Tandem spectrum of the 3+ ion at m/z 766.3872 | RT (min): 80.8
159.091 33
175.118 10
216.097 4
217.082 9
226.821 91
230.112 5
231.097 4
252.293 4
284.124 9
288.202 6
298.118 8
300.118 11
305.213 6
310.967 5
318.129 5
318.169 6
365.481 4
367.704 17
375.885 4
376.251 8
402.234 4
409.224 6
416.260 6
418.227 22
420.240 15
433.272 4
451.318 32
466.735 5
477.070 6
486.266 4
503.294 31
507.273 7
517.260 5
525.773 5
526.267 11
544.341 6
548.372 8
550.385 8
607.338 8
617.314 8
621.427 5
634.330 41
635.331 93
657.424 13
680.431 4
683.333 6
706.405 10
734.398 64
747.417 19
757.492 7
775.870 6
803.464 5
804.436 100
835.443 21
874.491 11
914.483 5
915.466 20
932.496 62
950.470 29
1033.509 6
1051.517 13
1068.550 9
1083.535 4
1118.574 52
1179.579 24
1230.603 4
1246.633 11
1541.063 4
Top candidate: [TMTpro]-DSQVTDTQWQGLMSQLR
Estimated confidence: firm, 99%
Modifications: a TMTpro tag on the N-terminus | Theoretical neutral mass: 2296.1442 Da | Precursor error: -1.9 ppm | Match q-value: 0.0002
Explained peaks: 159.091: Imm-W, 175.118: y1, 216.097: int. SQ, 217.082: int. TD, 230.112: int. TQ, 288.202: y2, 300.118: int. TDT-H2O, 305.213: intact tag, 318.129: int. TDT, 416.260: y3, 420.240: b1, 486.266: y4-NH3, 503.294: y4, 507.273: b2, 607.338: a3, 617.314: b3-H2O, 634.330: y5, 635.331: b3, 706.405: a4, 734.398: b4, 747.417: y6, 804.436: y7, 835.443: b5, 914.483: y8-H2O, 915.466: y8-NH3, 932.496: y8, 950.470: b6, 1033.509: b7-H2O, 1051.517: b7, 1118.574: y9, 1179.579: b8, 1246.633: y10

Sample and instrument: The sample was digested using trypsin. The mass spectrometer used for acquisition was Orbitrap Fusion Lumos.